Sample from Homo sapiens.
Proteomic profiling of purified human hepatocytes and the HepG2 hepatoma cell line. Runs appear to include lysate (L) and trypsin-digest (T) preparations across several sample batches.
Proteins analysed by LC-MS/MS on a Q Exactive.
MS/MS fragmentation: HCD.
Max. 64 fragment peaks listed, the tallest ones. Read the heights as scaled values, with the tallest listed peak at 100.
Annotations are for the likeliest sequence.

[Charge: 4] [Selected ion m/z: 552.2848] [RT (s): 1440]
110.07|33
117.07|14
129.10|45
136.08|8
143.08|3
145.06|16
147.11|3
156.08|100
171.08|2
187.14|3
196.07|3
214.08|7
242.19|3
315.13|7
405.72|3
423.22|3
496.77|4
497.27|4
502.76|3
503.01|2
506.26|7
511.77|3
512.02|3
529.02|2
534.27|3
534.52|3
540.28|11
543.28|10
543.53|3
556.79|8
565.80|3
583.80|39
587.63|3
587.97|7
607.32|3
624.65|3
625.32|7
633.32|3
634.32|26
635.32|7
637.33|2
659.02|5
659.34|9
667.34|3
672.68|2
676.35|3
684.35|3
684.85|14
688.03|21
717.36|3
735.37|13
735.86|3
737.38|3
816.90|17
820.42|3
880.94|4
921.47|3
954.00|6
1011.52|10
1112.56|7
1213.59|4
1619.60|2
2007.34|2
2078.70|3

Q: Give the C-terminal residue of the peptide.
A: Residue: histidine (H).

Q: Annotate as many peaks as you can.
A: 156.08 is y1; 534.27 is y4; 496.77 is y8^2; 540.28 is y9^2; 583.80 is y10^2; 634.32 is y11^2; 423.22 is y11^3; 684.85 is y12^2; 735.37 is y13^2; 816.90 is y14^2; 880.94 is y15^2; 587.63 is y15^3; 659.02 is y17^3; 688.03 is y18^3; 145.06 is b2; 737.38 is b7; 684.35 is b19^3; 625.32 is y11-H2O^2; 214.08 is b3-H2O; 315.13 is b4-H2O; 820.42 is b8-H2O; 921.47 is b9-H2O; 511.77 is b10-H2O^2; 117.07 is a2; 242.19 is internal IK; 110.07 is Imm-H; 136.08 is Imm-Y; 497.27 is y8^2 isotope; 587.97 is y15^3 isotope

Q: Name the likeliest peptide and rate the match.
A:
#1 GSSTIKYTTTSSSSRKSYKH (confidence 99%)

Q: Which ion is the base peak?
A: What appears at m/z 156.08 is y1, namely the last residue (H), charge 1+.

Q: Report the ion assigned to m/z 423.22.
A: For m/z 423.22, the assignment is y11^3: the last 11 residues (TSSSSRKSYKH), charge 3+.